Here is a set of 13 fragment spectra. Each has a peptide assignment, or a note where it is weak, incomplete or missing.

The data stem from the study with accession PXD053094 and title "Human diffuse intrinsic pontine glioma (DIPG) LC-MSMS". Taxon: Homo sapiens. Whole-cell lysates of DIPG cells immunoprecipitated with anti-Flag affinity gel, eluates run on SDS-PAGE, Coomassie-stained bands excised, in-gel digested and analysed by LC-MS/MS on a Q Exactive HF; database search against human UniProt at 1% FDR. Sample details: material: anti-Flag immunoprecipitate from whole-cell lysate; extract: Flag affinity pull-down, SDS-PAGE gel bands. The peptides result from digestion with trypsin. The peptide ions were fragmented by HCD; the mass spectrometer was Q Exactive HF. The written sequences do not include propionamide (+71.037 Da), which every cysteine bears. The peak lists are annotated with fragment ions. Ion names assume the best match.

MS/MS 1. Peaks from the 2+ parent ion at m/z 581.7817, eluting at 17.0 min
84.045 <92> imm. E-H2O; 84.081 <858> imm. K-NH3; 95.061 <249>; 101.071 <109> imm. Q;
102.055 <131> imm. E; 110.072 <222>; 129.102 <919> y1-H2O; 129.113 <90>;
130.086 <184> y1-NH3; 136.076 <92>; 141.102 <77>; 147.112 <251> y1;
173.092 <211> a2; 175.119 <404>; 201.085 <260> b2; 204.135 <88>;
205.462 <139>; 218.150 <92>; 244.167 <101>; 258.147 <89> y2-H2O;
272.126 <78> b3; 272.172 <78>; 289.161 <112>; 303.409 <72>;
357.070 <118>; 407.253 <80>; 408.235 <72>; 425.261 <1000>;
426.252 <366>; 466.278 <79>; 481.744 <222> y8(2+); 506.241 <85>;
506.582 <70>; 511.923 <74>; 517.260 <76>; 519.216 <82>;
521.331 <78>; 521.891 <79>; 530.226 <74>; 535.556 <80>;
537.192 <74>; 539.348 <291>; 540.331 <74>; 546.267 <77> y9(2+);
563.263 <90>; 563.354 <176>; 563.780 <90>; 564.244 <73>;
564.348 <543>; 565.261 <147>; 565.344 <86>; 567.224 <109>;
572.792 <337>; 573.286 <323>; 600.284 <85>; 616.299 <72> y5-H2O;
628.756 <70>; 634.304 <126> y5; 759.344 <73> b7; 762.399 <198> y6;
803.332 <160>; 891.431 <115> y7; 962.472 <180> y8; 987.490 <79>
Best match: AEAEKTEQEK - near certain, 99%
Explained intensity: 38%
Measured neutral mass: 1161.549 Da

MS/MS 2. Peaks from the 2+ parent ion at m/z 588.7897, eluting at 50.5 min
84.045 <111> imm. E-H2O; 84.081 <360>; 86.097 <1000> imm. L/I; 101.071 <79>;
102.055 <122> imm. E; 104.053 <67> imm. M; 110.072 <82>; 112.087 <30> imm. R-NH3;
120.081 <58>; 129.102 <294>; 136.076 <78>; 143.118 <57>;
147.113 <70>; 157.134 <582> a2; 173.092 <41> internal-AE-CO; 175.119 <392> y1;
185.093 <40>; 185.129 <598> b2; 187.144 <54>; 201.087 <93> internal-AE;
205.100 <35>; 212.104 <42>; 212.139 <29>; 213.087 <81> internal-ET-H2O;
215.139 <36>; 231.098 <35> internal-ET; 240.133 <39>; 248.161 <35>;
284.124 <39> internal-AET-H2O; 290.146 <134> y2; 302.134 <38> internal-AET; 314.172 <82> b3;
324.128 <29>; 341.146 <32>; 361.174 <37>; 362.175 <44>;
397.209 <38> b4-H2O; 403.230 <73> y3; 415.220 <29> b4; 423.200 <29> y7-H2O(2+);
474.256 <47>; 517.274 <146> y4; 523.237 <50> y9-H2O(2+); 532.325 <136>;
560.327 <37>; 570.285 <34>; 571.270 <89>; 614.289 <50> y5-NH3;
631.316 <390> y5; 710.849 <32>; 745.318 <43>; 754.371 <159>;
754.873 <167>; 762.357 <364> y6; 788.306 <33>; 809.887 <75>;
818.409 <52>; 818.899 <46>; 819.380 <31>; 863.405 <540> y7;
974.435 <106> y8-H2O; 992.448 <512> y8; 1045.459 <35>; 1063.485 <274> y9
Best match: LAETMNNIDR - near certain, 99%
Explained intensity: 70%
Measured neutral mass: 1175.565 Da

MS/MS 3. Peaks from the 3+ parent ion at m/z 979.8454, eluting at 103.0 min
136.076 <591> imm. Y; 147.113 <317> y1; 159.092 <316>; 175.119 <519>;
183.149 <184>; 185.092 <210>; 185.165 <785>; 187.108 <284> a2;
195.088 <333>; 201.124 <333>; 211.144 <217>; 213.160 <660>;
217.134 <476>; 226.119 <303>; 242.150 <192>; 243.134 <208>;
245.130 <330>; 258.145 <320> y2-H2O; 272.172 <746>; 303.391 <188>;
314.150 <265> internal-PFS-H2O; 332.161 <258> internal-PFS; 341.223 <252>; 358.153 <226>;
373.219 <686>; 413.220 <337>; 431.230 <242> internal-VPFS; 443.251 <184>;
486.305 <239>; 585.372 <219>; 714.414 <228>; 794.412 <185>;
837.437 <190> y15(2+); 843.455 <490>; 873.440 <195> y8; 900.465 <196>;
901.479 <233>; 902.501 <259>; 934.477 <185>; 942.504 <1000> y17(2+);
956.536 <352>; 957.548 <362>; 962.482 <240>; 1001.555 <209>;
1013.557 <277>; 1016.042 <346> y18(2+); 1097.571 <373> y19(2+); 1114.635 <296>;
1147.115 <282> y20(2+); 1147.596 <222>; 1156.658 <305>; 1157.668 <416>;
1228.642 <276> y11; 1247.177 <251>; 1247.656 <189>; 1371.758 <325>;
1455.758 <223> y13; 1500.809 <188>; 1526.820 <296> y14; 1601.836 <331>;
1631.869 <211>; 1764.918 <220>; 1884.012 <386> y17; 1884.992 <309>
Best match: DVPFSVVYFPLFANLNQLGRPASEEK - very likely, 90%
Explained intensity: 29%
Measured neutral mass: 2936.514 Da

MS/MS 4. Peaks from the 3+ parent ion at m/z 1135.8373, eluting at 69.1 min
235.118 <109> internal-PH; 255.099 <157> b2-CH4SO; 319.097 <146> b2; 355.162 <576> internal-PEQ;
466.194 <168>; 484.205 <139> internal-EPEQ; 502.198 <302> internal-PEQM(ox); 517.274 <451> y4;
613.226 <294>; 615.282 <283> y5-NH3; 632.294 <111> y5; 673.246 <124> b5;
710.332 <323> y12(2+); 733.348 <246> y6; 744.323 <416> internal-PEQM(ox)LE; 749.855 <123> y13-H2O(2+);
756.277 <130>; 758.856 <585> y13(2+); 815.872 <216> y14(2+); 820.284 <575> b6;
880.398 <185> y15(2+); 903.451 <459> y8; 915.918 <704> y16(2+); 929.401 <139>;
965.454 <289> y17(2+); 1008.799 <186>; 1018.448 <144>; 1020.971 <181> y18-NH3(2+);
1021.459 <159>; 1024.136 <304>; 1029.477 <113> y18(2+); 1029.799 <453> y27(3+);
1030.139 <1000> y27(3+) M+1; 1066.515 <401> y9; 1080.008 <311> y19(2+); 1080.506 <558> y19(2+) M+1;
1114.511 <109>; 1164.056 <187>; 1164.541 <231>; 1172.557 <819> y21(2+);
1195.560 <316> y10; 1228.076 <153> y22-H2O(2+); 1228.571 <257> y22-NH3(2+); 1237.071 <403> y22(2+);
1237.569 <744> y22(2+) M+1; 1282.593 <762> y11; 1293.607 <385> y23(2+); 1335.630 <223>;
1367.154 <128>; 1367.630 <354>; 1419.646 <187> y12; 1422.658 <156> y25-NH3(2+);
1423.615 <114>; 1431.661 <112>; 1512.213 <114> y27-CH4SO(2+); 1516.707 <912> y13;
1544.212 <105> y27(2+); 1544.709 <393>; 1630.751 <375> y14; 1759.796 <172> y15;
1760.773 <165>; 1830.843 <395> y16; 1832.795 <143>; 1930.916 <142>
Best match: (ac)-M(ox)EPEQM(ox)LEGQTQVAENPHSEYGLTDNVER - near certain, 99%
Explained intensity: 80%
Measured neutral mass: 3404.490 Da

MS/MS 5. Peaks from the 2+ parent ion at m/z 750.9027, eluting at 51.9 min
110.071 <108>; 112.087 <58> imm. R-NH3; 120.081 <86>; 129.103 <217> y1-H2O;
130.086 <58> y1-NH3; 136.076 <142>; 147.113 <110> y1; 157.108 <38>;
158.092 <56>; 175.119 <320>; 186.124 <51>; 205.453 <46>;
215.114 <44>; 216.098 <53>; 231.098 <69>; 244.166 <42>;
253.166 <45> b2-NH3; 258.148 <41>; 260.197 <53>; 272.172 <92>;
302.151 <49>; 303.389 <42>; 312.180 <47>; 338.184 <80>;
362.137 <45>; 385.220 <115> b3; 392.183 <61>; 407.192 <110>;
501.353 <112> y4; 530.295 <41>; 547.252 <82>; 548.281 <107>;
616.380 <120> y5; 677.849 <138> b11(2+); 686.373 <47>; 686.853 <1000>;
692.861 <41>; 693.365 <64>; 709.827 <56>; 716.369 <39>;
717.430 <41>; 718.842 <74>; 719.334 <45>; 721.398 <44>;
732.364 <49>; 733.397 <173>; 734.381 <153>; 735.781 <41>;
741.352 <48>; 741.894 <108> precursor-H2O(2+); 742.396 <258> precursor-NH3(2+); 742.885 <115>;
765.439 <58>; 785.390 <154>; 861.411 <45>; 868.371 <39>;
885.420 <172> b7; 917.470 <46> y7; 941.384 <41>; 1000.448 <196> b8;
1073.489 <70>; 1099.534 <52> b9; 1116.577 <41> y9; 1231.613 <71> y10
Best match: IRDQAWDDVVRK - near certain, 99%
Explained intensity: 31%
Measured neutral mass: 1499.791 Da

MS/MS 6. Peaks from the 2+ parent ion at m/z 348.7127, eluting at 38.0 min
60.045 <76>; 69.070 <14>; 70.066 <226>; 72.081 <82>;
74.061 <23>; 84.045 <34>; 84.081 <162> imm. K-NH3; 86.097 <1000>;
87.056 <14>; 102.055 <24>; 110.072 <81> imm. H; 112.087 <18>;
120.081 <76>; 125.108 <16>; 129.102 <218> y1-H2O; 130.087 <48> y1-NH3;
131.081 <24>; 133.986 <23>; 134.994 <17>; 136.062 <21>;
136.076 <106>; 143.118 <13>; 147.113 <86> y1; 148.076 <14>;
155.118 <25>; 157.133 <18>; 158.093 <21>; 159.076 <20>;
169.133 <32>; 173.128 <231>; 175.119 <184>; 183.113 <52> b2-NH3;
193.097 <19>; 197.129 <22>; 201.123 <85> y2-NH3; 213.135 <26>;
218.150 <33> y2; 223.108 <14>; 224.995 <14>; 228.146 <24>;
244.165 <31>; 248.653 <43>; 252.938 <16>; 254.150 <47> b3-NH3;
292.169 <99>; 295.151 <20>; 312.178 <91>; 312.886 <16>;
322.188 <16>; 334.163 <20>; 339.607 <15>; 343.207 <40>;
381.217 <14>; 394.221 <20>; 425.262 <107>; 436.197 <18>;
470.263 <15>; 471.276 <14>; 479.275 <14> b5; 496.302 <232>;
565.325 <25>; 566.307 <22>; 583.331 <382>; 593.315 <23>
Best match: KAAHAAK - likely, 75%
Measured neutral mass: 695.411 Da

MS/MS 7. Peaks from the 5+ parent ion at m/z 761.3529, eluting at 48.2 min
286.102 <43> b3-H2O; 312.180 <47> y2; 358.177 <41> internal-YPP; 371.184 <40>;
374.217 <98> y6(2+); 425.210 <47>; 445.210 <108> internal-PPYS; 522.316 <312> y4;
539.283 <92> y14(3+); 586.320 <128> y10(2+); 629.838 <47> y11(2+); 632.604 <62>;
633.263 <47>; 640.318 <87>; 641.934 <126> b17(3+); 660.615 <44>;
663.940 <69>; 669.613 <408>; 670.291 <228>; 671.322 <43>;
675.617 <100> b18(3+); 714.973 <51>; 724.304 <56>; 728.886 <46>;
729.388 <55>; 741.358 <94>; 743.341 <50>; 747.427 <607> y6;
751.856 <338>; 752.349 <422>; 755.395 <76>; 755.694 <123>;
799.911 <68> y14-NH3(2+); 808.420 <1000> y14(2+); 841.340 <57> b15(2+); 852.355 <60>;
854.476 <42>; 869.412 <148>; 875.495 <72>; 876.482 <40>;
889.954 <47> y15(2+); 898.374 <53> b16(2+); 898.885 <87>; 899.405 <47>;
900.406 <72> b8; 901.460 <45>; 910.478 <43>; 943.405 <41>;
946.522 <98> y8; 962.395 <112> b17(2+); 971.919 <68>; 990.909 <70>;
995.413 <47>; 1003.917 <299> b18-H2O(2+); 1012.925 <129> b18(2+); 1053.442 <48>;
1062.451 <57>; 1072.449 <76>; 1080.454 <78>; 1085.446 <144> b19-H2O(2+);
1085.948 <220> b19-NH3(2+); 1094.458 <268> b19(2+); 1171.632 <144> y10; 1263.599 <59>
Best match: SSEPVREDSSGM(ox)HHENQTYPPYSPQAQPQPIHR - very likely, 90%
Explained intensity: 56%
Measured neutral mass: 3801.728 Da

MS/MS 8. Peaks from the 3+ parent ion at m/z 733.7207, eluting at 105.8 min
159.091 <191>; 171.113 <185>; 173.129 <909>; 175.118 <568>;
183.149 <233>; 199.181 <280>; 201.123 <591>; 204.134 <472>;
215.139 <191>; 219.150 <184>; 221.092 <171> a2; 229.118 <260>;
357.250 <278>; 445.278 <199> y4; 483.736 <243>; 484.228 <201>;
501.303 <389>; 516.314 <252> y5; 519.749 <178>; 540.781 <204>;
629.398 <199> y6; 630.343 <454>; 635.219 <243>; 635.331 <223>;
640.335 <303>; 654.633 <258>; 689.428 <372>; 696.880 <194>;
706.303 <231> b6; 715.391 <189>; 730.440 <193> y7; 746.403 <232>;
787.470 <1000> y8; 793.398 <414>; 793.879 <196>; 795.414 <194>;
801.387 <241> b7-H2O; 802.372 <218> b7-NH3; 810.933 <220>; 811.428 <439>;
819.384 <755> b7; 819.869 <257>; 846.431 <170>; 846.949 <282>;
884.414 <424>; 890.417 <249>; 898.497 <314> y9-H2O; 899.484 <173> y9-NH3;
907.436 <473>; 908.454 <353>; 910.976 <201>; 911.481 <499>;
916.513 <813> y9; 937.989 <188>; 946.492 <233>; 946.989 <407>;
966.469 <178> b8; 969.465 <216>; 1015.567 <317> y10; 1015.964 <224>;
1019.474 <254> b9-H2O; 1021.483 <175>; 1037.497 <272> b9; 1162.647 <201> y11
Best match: M(ox)TENTLLFAFVEGTLAQAVK - near certain, 99%
Explained intensity: 30%
Measured neutral mass: 2198.140 Da

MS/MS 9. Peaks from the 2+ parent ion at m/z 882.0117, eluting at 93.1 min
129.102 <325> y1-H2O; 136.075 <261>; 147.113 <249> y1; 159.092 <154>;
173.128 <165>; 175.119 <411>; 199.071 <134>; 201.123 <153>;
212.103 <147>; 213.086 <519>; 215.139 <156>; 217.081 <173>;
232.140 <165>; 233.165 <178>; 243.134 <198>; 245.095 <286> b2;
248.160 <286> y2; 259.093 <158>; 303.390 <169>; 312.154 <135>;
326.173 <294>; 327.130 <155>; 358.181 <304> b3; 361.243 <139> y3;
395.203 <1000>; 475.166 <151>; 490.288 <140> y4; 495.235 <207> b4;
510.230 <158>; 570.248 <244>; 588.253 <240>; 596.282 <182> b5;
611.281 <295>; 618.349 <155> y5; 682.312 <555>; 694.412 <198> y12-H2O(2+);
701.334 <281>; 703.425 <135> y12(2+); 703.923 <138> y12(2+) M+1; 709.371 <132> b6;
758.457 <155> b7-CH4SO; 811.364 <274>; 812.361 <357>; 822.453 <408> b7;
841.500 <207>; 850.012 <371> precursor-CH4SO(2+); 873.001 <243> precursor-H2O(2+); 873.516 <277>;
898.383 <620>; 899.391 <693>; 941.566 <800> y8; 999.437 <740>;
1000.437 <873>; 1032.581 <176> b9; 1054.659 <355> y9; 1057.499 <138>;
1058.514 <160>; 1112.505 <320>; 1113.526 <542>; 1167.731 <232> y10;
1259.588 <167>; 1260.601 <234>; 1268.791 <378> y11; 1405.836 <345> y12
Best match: M(ox)PLHTIIPLLQELTK - near certain, 99%
Explained intensity: 34%
Measured neutral mass: 1762.009 Da

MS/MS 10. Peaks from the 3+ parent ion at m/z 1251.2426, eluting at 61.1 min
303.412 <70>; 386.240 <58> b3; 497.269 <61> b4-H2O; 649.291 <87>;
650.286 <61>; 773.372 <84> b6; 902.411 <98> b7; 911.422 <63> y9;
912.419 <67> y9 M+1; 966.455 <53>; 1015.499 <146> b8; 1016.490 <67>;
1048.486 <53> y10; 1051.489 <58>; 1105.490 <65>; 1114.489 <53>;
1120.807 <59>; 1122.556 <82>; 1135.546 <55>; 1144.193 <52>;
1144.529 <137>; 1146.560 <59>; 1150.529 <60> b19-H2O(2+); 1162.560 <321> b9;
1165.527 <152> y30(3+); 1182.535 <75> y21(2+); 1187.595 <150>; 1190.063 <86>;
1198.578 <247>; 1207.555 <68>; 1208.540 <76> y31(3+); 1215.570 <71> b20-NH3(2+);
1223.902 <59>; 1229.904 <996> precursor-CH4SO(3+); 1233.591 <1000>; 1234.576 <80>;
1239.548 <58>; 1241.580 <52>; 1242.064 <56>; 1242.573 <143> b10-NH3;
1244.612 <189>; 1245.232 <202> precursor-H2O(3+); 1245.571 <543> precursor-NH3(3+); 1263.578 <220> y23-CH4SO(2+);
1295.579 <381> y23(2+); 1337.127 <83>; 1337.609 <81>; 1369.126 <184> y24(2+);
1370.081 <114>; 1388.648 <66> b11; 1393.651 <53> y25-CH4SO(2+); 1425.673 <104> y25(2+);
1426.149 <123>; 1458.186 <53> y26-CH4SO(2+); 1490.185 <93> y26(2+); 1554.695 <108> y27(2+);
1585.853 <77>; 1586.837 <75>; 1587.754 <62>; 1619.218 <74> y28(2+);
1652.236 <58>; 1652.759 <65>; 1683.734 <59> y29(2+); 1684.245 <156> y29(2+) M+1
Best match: KEKEEEELFPESERPEMLSEQEHM(ox)SISGSSAR - very likely, 90%
Explained intensity: 56%
Measured neutral mass: 3750.706 Da

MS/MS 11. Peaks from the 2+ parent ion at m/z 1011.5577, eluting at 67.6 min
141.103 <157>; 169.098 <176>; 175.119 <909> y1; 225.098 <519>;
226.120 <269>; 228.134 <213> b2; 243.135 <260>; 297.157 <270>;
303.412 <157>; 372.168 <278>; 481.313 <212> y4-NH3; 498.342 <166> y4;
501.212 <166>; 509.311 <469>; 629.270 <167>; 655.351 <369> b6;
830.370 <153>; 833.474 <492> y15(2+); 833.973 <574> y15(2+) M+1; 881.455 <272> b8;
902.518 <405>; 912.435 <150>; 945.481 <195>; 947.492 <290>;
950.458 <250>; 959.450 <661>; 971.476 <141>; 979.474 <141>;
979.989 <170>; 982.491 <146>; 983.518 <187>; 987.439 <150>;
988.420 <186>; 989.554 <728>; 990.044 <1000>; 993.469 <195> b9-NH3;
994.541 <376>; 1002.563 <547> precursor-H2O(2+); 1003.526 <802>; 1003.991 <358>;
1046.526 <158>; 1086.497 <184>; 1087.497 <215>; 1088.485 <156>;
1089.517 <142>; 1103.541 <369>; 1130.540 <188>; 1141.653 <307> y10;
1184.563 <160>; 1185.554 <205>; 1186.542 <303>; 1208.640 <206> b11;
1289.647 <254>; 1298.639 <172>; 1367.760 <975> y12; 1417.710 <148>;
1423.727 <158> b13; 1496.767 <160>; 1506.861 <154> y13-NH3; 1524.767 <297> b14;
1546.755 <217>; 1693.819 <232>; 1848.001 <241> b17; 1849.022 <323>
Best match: VQEAARPEEVVSQTPLLR - very likely, 90%
Explained intensity: 33%
Measured neutral mass: 2021.101 Da

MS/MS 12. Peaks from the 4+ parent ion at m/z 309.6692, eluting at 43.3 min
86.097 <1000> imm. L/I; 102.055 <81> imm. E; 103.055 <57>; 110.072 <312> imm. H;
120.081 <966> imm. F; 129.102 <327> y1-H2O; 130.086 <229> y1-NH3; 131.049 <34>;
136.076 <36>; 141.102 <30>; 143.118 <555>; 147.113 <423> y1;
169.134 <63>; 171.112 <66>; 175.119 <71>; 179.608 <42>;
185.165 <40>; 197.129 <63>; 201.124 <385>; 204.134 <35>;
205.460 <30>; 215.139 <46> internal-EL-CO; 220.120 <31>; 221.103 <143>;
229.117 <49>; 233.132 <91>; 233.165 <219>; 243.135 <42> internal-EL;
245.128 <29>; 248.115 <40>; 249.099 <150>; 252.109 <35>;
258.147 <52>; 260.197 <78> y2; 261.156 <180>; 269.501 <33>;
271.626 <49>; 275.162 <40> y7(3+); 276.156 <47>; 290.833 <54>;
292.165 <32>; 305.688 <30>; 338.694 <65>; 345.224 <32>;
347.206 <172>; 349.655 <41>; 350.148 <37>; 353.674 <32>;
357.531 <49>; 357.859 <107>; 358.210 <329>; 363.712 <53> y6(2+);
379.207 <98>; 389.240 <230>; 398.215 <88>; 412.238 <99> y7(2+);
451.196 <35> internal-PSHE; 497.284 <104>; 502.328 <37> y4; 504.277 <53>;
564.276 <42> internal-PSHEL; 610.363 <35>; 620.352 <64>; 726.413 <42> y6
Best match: FQHPSHELLK - near certain, 99%
Explained intensity: 47%
Measured neutral mass: 1234.648 Da

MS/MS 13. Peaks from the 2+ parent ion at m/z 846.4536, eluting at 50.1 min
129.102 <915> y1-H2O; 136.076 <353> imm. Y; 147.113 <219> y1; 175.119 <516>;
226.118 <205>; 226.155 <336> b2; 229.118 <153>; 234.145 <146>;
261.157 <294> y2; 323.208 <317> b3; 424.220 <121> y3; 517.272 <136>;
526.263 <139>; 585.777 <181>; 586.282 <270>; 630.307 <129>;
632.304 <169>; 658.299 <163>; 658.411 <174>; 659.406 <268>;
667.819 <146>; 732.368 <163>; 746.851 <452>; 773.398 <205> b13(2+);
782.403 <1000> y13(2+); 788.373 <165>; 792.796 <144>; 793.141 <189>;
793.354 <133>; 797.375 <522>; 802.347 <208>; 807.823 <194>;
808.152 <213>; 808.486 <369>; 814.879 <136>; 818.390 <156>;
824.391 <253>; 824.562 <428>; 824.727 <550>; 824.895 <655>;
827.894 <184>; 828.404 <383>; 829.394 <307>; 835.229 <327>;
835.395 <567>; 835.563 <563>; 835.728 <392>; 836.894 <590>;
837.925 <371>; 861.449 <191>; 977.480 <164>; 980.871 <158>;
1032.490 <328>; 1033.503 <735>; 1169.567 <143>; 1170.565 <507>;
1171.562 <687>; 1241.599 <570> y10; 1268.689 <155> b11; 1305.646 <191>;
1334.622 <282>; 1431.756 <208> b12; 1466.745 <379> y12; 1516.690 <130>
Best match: KPPKPQLMANYYNK - near certain, 99%
Explained intensity: 25%
Measured neutral mass: 1690.893 Da